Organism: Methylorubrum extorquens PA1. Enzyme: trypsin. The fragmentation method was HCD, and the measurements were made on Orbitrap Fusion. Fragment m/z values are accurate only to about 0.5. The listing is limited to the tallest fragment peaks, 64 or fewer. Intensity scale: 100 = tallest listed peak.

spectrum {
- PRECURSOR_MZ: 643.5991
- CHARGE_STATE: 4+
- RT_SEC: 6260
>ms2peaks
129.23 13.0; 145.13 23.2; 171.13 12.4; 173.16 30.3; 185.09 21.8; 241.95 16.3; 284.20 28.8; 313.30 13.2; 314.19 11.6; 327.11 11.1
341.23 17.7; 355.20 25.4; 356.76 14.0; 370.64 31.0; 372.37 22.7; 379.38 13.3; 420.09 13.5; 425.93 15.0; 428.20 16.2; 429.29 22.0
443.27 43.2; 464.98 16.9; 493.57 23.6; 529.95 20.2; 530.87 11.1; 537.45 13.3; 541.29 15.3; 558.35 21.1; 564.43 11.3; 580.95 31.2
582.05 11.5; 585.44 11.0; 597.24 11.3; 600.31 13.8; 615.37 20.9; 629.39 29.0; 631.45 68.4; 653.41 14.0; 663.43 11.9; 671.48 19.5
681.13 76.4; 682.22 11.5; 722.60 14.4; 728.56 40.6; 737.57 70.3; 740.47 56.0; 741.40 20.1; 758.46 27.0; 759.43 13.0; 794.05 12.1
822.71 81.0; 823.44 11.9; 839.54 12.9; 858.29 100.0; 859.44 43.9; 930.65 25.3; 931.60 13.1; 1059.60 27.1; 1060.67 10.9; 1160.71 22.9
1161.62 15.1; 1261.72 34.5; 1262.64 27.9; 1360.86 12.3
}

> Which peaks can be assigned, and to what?
145.13  a2
173.16  b2
372.37  y3
443.27  y4
464.98  b10^2
558.35  y5
580.95  y11^2
600.31  b6
629.39  y6
631.45  y12^2
653.41  b7-18
671.48  b7
681.13  y13^2
728.56  y7
737.57  y14^2
740.47  b8-18
758.46  b8
759.43  b8 iso1
794.05  y15^2
822.71  y16^2
839.54  b9-18
858.29  y17^2
930.65  y9
931.60  y9 iso1
1059.60  y10
1060.67  y10 iso1
1160.71  y11
1161.62  y11 iso1
1261.72  y12
1262.64  y12 iso1
1360.86  y13

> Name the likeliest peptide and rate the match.
TALQDAASVAGLLVTTEAMVADAPKK, probability 0.99